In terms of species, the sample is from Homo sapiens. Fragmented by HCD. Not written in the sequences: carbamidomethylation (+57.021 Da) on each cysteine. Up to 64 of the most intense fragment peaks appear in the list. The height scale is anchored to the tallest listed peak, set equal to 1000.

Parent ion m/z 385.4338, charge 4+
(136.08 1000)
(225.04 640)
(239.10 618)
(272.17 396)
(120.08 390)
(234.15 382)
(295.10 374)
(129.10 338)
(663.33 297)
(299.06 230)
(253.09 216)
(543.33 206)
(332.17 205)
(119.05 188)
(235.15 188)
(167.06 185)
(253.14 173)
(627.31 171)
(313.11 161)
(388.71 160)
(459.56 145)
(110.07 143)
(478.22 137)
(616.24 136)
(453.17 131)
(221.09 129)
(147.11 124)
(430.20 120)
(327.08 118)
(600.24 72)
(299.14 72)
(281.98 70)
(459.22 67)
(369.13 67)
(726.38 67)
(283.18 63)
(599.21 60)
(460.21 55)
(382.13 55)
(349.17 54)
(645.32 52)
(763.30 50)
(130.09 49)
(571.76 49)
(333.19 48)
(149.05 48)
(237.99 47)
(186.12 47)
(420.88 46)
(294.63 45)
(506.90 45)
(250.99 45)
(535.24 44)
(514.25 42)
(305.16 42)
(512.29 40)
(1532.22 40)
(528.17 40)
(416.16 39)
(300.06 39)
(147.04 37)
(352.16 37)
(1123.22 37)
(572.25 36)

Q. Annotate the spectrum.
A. 147.11 (y1 +K); 234.15 (y2 +S); 349.17 (y3 +D); 478.22 (y4 +E); 663.33 (y6 +GK); 332.17 (y6++); 388.71 (y7++ +L); 420.88 (y11+++); 459.22 (y12+++ +D); 416.16 (b3 +YDH); 616.24 (b5 +EA); 763.30 (b6 +F); 129.10 (y1-H2O); 130.09 (y1-NH3); 460.21 (y4-H2O); 645.32 (y6-H2O); 382.13 (DHE internal); 430.20 (GKED internal); 453.17 (DHEA internal); 110.07 (H immonium); 120.08 (F immonium); 136.08 (Y immonium)

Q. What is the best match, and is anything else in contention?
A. YDHEAFLGKEDSK
Chance of being right: 99%

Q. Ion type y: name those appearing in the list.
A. y1, y2, y3, y4, y6, y7, y11 and y12.